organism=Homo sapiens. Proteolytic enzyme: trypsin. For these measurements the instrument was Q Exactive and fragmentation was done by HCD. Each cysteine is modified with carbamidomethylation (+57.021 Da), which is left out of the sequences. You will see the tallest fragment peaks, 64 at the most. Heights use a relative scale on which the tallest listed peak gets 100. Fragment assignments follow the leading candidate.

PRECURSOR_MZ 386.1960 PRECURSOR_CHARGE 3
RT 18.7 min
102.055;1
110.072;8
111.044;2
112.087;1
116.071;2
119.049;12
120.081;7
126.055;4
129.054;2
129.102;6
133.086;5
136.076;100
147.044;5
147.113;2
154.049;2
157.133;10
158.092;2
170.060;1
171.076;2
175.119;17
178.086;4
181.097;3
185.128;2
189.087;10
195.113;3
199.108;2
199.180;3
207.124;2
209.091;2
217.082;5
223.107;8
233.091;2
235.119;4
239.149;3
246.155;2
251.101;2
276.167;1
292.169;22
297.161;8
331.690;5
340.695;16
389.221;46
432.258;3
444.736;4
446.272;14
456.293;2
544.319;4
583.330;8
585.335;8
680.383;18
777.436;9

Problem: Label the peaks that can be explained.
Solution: 175.119 [y1 +R] | 276.167 [y2 +T] | 446.272 [y4 +GL] | 583.330 [y5 +H] | 292.169 [y5++] | 680.383 [y6 +P] | 340.695 [y6++] | 777.436 [y7 +P] | 389.221 [y7++] | 251.101 [b2 +YS] | 158.092 [y1-NH3] | 331.690 [y6-H2O++] | 444.736 [y8-H2O++] | 233.091 [b2-H2O] | 223.107 [a2] | 189.087 [internal SE-CO] | 195.113 [internal PP] | 207.124 [internal PH-CO] | 217.082 [internal SE] | 235.119 [internal PH] | 102.055 [immonium E] | 110.072 [immonium H] | 112.087 [immonium R-NH3] | 136.076 [immonium Y]

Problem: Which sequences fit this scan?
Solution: YSEPPHGLTR, very strong

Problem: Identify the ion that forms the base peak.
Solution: The identity of the m/z 136.076 peak is immonium Y: the immonium ion of tyrosine.

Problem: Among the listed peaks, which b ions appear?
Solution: b2.

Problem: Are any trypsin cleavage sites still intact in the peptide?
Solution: No missed sites.

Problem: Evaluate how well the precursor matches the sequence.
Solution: Error in ppm: -1.0 (calculated m/z 386.1964).